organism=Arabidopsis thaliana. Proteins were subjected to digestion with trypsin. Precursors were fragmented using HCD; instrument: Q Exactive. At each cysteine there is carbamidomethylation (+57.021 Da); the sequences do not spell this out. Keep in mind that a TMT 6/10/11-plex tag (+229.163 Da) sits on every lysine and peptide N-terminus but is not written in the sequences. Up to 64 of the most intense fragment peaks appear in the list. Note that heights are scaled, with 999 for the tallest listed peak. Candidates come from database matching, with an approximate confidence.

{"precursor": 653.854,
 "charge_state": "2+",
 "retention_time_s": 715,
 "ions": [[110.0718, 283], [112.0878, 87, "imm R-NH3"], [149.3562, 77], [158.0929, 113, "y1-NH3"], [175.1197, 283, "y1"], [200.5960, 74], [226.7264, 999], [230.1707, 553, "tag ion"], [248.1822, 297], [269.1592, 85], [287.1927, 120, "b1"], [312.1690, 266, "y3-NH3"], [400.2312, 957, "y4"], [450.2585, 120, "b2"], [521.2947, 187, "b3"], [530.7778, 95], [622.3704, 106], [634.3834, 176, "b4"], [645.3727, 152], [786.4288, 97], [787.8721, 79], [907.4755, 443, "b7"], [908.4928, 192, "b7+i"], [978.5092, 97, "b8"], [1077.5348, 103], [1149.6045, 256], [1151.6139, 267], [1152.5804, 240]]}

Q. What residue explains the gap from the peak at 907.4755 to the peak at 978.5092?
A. The gap is 71.0337, which matches alanine (A), residue mass 71.0371.

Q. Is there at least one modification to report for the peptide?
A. No, none.

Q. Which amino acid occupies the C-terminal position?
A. Arginine, R.

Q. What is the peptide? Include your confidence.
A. GYALGTDAPGR
Assignment confidence: near certain
Not ruled out: none

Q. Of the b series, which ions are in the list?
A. b1, b2, b3, b4, b7 and b8.

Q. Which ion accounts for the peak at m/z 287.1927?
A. m/z 287.1927 is assigned as b1, that is, the first residue (G), charge 1+.

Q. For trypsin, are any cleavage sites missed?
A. Zero missed sites.